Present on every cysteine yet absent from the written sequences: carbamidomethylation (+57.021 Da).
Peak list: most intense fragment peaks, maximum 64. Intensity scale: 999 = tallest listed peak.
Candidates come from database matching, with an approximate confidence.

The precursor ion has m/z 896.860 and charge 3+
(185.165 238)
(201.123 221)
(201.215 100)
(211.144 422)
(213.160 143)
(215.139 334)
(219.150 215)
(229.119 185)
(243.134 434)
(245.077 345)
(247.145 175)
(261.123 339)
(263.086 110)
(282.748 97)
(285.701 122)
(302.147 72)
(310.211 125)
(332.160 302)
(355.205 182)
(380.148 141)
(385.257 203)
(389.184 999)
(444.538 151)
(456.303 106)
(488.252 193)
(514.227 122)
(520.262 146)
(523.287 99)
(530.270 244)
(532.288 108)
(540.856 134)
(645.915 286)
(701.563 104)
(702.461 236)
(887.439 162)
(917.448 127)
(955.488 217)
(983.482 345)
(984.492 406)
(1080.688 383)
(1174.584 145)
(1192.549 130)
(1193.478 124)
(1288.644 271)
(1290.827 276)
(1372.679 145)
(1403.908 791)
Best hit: LPLPPRPLPVPIIPSSISEPIVLED
Est. probability: 0.60
Observed mass: 2687.558 Da
Explained peaks:
(185.165 238) (none)
(201.123 221) (none)
(201.215 100) (none)
(211.144 422) (b2)
(213.160 143) (none)
(215.139 334) (none)
(219.150 215) (none)
(229.119 185) (none)
(243.134 434) (none)
(245.077 345) (y2-H2O)
(247.145 175) (none)
(261.123 339) (none)
(263.086 110) (y2)
(282.748 97) (none)
(285.701 122) (none)
(302.147 72) (none)
(310.211 125) (internal LPV)
(332.160 302) (none)
(355.205 182) (none)
(380.148 141) (none)
(385.257 203) (none)
(389.184 999) (none)
(444.538 151) (none)
(456.303 106) (none)
(488.252 193) (none)
(514.227 122) (none)
(520.262 146) (none)
(523.287 99) (none)
(530.270 244) (none)
(532.288 108) (none)
(540.856 134) (b10++)
(645.915 286) (b12++)
(701.563 104) (none)
(702.461 236) (b13++)
(887.439 162) (none)
(917.448 127) (none)
(955.488 217) (none)
(983.482 345) (none)
(984.492 406) (none)
(1080.688 383) (b10)
(1174.584 145) (none)
(1192.549 130) (none)
(1193.478 124) (none)
(1288.644 271) (none)
(1290.827 276) (b12)
(1372.679 145) (none)
(1403.908 791) (b13)

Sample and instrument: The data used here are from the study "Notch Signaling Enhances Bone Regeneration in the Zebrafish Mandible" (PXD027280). Species: Danio rerio. Experimental condition: material: regenerating mandible tissue. The digest was prepared with trypsin. Spectrometer: Q Exactive HF. Peaks come from MaxQuant's processed lists, in which most multiply charged fragments are given as 1+.